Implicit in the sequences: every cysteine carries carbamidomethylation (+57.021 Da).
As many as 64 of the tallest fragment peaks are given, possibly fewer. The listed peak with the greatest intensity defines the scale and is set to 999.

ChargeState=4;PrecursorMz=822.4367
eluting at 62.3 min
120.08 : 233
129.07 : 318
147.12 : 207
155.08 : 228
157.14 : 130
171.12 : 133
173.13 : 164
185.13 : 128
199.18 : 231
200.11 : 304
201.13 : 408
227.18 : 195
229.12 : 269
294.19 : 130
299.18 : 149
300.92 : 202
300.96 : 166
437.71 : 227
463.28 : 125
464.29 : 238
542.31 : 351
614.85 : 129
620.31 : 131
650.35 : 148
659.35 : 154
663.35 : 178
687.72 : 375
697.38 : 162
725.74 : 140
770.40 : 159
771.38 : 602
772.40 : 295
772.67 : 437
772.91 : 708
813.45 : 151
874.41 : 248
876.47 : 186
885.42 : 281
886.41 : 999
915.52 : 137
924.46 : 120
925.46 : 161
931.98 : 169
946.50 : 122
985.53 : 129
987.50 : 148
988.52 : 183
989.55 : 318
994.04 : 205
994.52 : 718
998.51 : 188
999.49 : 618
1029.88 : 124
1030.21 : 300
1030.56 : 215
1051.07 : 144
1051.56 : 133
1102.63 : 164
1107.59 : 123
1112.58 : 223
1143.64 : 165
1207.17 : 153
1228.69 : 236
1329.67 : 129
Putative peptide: AGAPTDM(ox)TIQALLPHLDKGDILIDGGN(deam)TFFK
Confidence: high, 85%
Lower-ranked matches: another sequence or form (very low, 15%)
Elemental formula: C147H232N36O47S | Mass error: +17.8 ppm | Explained intensity: 40% | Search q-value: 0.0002 | Order not fixed by the main ion series: A1-G2, P4-I9, Q10-L12, P14-I21, G25-N27, T28-F29
Annotation:
immonium F: 120.08
b2: 129.07
y1: 147.12
b3: 200.11
y2: 294.19
y4: 542.31
y18+++: 663.35
y7: 771.38
b9: 874.41
y8: 886.41
y18-H2O++: 985.53
y18++: 994.52
b29+++: 998.51
y9: 999.49
y28+++: 1029.88
y28+++ isotope: 1030.21
y19++: 1051.07
y10: 1112.58
y22++: 1207.17

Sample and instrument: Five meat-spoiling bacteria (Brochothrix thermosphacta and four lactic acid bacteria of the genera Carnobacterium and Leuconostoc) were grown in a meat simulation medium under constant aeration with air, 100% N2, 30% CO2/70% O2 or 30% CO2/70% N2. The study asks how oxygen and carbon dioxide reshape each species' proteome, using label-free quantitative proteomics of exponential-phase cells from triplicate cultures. Recorded for this sample: material: bacterial cells; medium: meat simulation medium; time: exponential growth phase. Enzyme: trypsin. Instrument = Q Exactive HF-X; fragmentation = HCD.